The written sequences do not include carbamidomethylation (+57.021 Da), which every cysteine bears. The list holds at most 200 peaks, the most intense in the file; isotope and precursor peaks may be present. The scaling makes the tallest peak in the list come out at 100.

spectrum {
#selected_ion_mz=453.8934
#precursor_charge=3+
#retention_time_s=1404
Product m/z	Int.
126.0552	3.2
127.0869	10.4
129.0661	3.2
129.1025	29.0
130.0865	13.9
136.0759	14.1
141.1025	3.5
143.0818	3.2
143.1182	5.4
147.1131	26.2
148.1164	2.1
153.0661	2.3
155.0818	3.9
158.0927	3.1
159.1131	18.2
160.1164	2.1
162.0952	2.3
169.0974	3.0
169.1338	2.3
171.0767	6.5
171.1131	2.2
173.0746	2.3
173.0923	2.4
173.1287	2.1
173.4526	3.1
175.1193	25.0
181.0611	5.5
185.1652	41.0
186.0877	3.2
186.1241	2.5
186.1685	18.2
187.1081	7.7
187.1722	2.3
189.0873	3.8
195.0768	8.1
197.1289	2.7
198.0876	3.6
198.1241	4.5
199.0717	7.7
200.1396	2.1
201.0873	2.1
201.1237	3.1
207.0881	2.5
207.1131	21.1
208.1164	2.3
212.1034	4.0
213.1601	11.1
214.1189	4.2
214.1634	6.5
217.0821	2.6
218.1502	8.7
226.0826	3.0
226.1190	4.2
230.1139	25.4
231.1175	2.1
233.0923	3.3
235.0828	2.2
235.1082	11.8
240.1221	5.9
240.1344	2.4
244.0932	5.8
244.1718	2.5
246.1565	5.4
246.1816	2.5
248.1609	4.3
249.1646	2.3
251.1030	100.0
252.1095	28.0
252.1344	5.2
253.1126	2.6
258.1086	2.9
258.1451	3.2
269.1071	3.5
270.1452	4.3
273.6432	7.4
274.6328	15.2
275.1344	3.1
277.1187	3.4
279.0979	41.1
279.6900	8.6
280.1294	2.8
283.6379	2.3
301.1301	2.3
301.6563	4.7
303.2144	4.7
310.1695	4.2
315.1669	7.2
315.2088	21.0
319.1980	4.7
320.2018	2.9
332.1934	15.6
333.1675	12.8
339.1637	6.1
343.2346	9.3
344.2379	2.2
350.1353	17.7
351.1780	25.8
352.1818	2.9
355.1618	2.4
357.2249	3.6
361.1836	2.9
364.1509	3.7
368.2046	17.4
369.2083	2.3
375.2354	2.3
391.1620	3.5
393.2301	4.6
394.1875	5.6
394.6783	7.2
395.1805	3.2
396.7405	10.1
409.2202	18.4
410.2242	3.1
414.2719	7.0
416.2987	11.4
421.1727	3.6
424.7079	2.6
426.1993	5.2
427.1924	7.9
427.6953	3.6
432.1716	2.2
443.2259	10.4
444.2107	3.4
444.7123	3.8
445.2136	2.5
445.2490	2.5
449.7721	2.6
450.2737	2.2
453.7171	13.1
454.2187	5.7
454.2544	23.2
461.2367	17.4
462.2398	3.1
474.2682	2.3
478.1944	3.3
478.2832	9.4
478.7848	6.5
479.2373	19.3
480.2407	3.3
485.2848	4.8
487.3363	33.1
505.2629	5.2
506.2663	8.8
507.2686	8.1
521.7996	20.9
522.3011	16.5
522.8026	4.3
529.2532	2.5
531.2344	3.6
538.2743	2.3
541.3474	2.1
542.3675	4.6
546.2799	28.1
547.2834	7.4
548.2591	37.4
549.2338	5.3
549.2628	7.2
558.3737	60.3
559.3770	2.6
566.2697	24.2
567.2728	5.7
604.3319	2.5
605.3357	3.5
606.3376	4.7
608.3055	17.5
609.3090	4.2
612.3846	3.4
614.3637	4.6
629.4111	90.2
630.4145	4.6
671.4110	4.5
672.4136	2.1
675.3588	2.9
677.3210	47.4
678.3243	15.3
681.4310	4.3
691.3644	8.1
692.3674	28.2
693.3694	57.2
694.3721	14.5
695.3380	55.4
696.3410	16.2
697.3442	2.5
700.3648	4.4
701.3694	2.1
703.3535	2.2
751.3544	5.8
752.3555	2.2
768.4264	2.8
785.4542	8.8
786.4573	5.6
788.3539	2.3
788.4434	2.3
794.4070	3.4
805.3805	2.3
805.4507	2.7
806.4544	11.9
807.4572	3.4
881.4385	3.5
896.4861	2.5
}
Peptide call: HNVQSVSFENAK
P(correct): 0.99
Runners-up: none in contention
Intensity explained: 27%
Bond coverage: 10 of 11
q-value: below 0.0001
From protein: Rotamase_2 superfamily protein (SMUL_3160, A0AA86AP65)
Measured neutral mass: 1358.658 Da
Order not shown by the fragments: H1-N2
Assignments: 129.1025 y(1)-H2O, 130.0865 y(1)-NH3, 147.1131 y(1), 148.1164 y(1) isotope, 200.1396 y(2)-H2O, 201.1237 y(2)-NH3, 218.1502 y(2), 235.0828 b(2)-NH3, 240.1221 b(4)++, 252.1095 b(2), 253.1126 b(2) isotope, 274.6328 b(5)-H2O++, 275.1344 b(5)-H2O++ isotope, 283.6379 b(5)++, 315.1669 y(3)-NH3, 332.1934 y(3), 339.1637 y(6)-H2O++, 351.1780 b(3), 352.1818 b(3) isotope, 364.1509 int. SFE, 391.1620 int. FEN, 443.2259 y(4)-H2O, 444.2107 y(4)-NH3, 461.2367 y(4), 462.2398 y(4) isotope, 478.1944 int. SFEN, 479.2373 b(4), 480.2407 b(4) isotope, 538.2743 a(5), 548.2591 b(5)-H2O, 549.2628 b(5)-H2O isotope, 566.2697 b(5), 567.2728 b(5) isotope, 608.3055 y(5), 609.3090 y(5) isotope, 677.3210 y(6)-H2O, 678.3243 y(6)-H2O isotope, 695.3380 y(6), 696.3410 y(6) isotope, 697.3442 y(6) 2nd isotope, 794.4070 y(7), 881.4385 y(8)

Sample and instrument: Species listed for the study: Sulfurospirillum multivorans and Sulfurospirillum cavolei NBRC 109482. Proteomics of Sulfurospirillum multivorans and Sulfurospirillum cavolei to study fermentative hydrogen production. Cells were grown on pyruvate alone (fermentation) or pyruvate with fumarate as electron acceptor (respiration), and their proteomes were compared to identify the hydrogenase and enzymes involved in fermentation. Sample conditions: material: cells; extract: crude extract, short SDS gel cleanup. The digesting enzyme was trypsin. Spectra were acquired by HCD fragmentation; the instrument was Orbitrap Fusion.